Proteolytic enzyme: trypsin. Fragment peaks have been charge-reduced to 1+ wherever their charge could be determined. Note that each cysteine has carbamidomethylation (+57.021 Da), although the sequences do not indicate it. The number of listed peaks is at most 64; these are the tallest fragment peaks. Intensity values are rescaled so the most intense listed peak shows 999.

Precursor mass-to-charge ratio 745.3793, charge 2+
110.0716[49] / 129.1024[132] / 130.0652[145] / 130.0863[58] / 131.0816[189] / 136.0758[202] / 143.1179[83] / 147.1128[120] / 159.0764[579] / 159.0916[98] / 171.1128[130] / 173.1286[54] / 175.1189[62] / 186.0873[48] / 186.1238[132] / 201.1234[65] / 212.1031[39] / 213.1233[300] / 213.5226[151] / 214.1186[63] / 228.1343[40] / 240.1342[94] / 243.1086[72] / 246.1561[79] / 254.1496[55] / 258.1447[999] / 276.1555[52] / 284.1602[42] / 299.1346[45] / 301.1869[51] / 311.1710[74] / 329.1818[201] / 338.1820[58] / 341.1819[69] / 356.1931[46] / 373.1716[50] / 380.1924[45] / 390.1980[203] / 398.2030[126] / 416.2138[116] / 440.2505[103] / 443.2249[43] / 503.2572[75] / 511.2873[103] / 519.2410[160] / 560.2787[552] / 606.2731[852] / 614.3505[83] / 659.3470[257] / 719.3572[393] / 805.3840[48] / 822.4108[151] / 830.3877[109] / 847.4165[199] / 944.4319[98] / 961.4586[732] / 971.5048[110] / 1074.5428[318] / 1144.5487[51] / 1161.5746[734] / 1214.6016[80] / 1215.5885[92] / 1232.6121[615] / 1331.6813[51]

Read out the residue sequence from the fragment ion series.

In neutral form, the 2+ precursor at m/z 745.3793 has a mass of 1488.744 Da.

y series (read from the C-terminus; start 19.018, water plus a proton):
y1 147.1128: +128.0950 = K
y2 276.1555: +129.0427 = E
y3 390.1980: +114.0425 = N
y4 519.2410: +129.0430 = E
y5 606.2731: +87.0321 = S
y6 719.3572: +113.0841 = L/I
y7 847.4165: +128.0593 = Q
y8 961.4586: +114.0421 = N
y9 1074.5428: +113.0842 = L/I
y10 1161.5746: +87.0318 = S
y11 1232.6121: +71.0375 = A
y12 1331.6813: +99.0692 = V
Gap between the last y ion and the whole peptide (MH+): 158.07 = perhaps A + S, or G + T (order unknown)

b series, N-terminal end first, starting from the mass of a proton (1.007):
b2 159.0764: +158.0691 = perhaps A + S, or G + T (order unknown)
b3 258.1447: +99.0683 = V
b4 329.1818: +71.0371 = A
b5 416.2138: +87.0320 = S
b(n) 1214.6016: +798.3878 = a gap (residues unknown)
The whole peptide (MH+ - H2O) lies 257.14 above the last b ion, matching perhaps E + K, or R + T (order unknown)

Result: <gap 158.0691>VASLNQLSENEK, incomplete where a mass is shown. I and L are not distinguished.

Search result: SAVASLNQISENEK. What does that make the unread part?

158.0691 Da is SA, whose residues add up to 158.069.
The peptide's calculated mass is 1488.742 Da.

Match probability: 99%
Assigned peaks: y1-H2O at 129.1024, y1-NH3 at 130.0863, a2 at 131.0816, internal-AV-CO at 143.1179, y1 at 147.1128, b2 at 159.0764, internal-AV at 171.1128, internal-SL-CO at 173.1286, internal-SL at 201.1234, internal-LN at 228.1343, b3-H2O at 240.1342, internal-NQ at 243.1086, b3 at 258.1447, y2 at 276.1555, a4 at 301.1869, b4-H2O at 311.1710, b4 at 329.1818, internal-LNQ at 356.1931, y3-NH3 at 373.1716, y3 at 390.1980, b5-H2O at 398.2030, b5 at 416.2138, internal-SLNQ at 443.2249, b6-H2O at 511.2873, y4 at 519.2410, y5 at 606.2731, y6 at 719.3572, y7-NH3 at 830.3877, y7 at 847.4165, y8-NH3 at 944.4319, y8 at 961.4586, y9 at 1074.5428, y10-NH3 at 1144.5487, y10 at 1161.5746, b12 at 1214.6016, y11-NH3 at 1215.5885, y11 at 1232.6121, y12 at 1331.6813